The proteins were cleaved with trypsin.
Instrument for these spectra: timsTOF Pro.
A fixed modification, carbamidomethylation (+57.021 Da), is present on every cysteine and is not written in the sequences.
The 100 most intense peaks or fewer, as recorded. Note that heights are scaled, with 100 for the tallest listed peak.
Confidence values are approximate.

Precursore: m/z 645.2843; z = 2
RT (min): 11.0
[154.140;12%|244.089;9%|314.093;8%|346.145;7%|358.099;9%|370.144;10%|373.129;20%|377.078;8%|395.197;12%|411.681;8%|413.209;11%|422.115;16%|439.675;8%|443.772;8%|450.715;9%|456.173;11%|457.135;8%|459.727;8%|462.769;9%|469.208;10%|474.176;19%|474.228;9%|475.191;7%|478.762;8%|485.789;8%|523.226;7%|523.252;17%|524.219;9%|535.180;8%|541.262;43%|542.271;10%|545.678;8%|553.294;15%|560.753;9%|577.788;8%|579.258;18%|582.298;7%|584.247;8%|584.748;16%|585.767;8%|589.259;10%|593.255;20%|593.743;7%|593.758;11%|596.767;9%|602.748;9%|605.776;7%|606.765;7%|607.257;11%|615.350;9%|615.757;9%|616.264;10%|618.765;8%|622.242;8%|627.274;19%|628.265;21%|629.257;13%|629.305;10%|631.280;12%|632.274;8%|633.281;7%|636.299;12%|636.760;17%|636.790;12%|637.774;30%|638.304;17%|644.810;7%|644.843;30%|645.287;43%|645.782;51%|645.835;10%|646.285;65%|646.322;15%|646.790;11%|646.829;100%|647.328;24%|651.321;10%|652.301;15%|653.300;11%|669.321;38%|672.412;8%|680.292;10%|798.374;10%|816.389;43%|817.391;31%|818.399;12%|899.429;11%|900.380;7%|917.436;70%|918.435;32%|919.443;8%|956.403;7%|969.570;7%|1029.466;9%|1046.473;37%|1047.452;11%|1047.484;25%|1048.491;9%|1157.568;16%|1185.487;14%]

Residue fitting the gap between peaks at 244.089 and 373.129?
Observed difference: 129.040. Matching residue: glutamate (E). Residue mass: 129.043.

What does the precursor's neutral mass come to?
The calculation (m/z − 1.00728) × 2 returns 1288.554 Da.

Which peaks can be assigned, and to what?
244.089 b2 | 373.129 b3 | 395.197 y3-H2O | 413.209 y3 | 474.176 b4 | 523.252 y4-H2O | 541.262 y4 | 579.258 y9-H2O++ | 652.301 y5-NH3 | 653.300 y5-NH3 iso1 | 669.321 y5 | 798.374 y6-H2O | 816.389 y6 | 817.391 y6 iso1 | 818.399 y6 iso2 | 899.429 y7-H2O | 917.436 y7 | 918.435 y7 iso1 | 919.443 y7 iso2 | 1046.473 y8 | 1047.484 y8 iso1 | 1048.491 y8 iso2

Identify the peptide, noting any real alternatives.
1. NEETFQQEHK - confident

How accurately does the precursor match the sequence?
By calculation the m/z is 645.2915, which means an error of -11.1 ppm.

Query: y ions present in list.
y3, y4, y5, y6, y7 and y8.